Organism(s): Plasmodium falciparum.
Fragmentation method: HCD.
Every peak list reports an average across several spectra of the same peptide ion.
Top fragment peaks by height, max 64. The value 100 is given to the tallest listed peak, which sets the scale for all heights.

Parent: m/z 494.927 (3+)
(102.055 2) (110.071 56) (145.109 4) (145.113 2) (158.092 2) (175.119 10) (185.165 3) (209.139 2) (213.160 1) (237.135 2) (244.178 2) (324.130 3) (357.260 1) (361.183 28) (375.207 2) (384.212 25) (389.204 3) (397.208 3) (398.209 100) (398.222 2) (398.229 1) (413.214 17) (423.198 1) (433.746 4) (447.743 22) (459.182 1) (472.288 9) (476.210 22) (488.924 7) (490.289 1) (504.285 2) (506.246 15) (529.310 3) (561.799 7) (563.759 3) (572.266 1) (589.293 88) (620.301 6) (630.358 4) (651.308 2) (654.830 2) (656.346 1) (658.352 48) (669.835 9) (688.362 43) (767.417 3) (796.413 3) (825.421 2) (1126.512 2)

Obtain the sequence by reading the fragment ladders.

Precursor neutral mass is 1481.759 Da (m/z 494.927, charge state 3+).

y-ion ladder, read starting at the C-terminus, from H2O plus a proton (19.018):
y1 175.119: +156.101 = R
y ion 361.183: +186.064 = maybe W, or A + D, or E + G; order not shown
y ion 476.210: +115.027 = D
y ion 589.293: +113.083 = L/I
y ion 688.362: +99.069 = V
y ion 825.421: +137.059 = H
y ion 1126.512: +301.091 = maybe D + W; order not shown
From the last y ion to the whole peptide (MH+): 356.25 = maybe L/I + V, after taking off the terminal +144.10; order not shown

Reading the b ions from the N-terminus, with a proton (1.007) as the start:
b1 244.178: +243.171 = V with the terminal +144.10
b2 357.260: +113.082 = L/I
b3 472.288: +115.028 = D
b4 529.310: +57.022 = G
b5 658.352: +129.042 = E

That gives [+144.1021]-VLDGEHVLD[186.064 Da]R; these steps do not settle the rest. L stands for leucine or isoleucine, which have the same mass.

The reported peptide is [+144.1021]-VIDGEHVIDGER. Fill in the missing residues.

186.064 = GE (calculated 186.064)
Whole peptide: calculated 1481.760 Da, measured 1481.759.

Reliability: 0.99
Identified fragments:
b6^2 398.209
y5 589.293
immonium H 110.071
b5 658.352
y6 688.362
y3 361.183
b7^2 447.743
y4 476.210
y7^2 413.214
y9^2 506.246
y1 175.119
b3 472.288
b9^2 561.799
p-H2O^3 488.924
y11^2 620.301
a5 630.358
tag ion 145.109
y10^2 563.759
b4 529.310
internal-VI-CO 185.165
internal-GEH 324.130
b6-H2O^2 389.204
b8^2 504.285
b11^2 654.830
y7 825.421
b1 244.178
immonium E 102.055
internal-HV 237.135
y1-NH3 158.092
internal-HV-CO 209.139
y10 1126.512
internal-GEHV 423.198
y5-NH3 572.266
y4-NH3 459.182
b2 357.260
internal-VI 213.160